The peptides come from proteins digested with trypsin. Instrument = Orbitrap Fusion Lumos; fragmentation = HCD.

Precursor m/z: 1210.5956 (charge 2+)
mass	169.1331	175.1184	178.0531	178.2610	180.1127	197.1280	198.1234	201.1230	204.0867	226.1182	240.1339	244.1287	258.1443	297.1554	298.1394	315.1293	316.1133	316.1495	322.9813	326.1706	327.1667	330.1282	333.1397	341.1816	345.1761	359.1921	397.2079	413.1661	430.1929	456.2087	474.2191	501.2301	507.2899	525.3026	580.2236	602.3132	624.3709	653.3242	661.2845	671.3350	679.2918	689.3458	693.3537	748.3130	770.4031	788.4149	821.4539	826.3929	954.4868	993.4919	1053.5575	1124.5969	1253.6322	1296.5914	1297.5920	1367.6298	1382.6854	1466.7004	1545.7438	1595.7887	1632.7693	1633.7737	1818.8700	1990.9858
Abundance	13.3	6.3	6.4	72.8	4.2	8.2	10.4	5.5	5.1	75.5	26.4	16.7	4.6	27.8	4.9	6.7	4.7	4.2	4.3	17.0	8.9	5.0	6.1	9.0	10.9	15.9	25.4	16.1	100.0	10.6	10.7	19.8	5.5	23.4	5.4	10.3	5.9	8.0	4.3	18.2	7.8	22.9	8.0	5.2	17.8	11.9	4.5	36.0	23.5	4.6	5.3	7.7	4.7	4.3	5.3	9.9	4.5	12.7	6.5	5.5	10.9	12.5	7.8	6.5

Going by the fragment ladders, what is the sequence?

The precursor's neutral mass is 2419.177 Da, given m/z 1210.5956 and charge 2+.

y series (read from the C-terminus; start 19.018, water plus a proton):
y? 333.1397: +314.1219 = a gap that may be Q + W (this step gives no order)
y? 430.1929: +97.0532 = P
y? 501.2301: +71.0372 = A
y? 826.3929: +325.1628 = an unresolved gap
y? 954.4868: +128.0939 = K
y? 1053.5575: +99.0707 = V
y? 1124.5969: +71.0394 = A
y? 1253.6322: +129.0353 = E
y? 1382.6854: +129.0532 = E
y? 1545.7438: +163.0584 = Y
y? 1632.7693: +87.0255 = S
y? 1818.8700: +186.1007 = a gap that may be S + V (this step gives no order)
Step from the final y ion to the whole peptide (MH+): 601.31 = an unresolved gap

b-ion series, N-terminus onward, starting at 1.007 (a proton):
b? 258.1443: +257.1370 = a gap that may be E + K, or R + T (this step gives no order)
b? 359.1921: +101.0478 = T
b? 474.2191: +115.0270 = D
b? 602.3132: +128.0941 = K
b? 689.3458: +87.0326 = S
b? 788.4149: +99.0691 = V
b? 1296.5914: +508.1765 = an unresolved gap
b? 1367.6298: +71.0384 = A
b? 1466.7004: +99.0706 = V
b? 1990.9858: +524.2854 = an unresolved gap

Together the steps give [gap 257.1370]TDKSVSYEEAVK[gap 325.1628]AP[gap 314.1219], with each open stretch written as its mass.

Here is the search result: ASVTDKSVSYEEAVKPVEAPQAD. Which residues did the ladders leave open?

- ASV: calculated 257.138, observed 257.1370
- PVE: calculated 325.164, observed 325.1628
- QAD: calculated 314.123, observed 314.1219
The peptide's calculated mass is 2419.175 Da.

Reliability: confident, 99%
Annotated peaks:
| m/z | ion |
|---|---|
| 169.1331 | int. PV-CO |
| 197.1280 | int. PV |
| 198.1234 | int. PQ-CO |
| 201.1230 | int. VT |
| 226.1182 | int. PQ |
| 240.1339 | b3-H2O |
| 244.1287 | int. DK |
| 258.1443 | b3 |
| 297.1554 | int. APQ |
| 298.1394 | int. EAP |
| 315.1293 | y3-H2O |
| 316.1133 | y3-NH3 |
| 316.1495 | int. VTD |
| 326.1706 | int. PVE |
| 327.1667 | int. TDK-H2O |
| 330.1282 | int. EEA |
| 333.1397 | y3 |
| 341.1816 | b4-H2O |
| 345.1761 | int. TDK |
| 359.1921 | b4 |
| 397.2079 | int. PVEA |
| 413.1661 | y4-NH3 |
| 430.1929 | y4 |
| 456.2087 | b5-H2O |
| 474.2191 | b5 |
| 501.2301 | y5 |
| 602.3132 | b6 |
| 671.3350 | b7-H2O |
| 689.3458 | b7 |
| 770.4031 | b8-H2O |
| 788.4149 | b8 |
| 826.3929 | y8 |
| 954.4868 | y9 |
| 1053.5575 | y10 |
| 1124.5969 | y11 |
| 1253.6322 | y12 |
| 1296.5914 | b12 |
| 1297.5920 | b12 iso1 |
| 1367.6298 | b13 |
| 1382.6854 | y13 |
| 1466.7004 | b14 |
| 1545.7438 | y14 |
| 1632.7693 | y15 |
| 1633.7737 | y15 iso1 |
| 1818.8700 | y17 |
| 1990.9858 | b19 |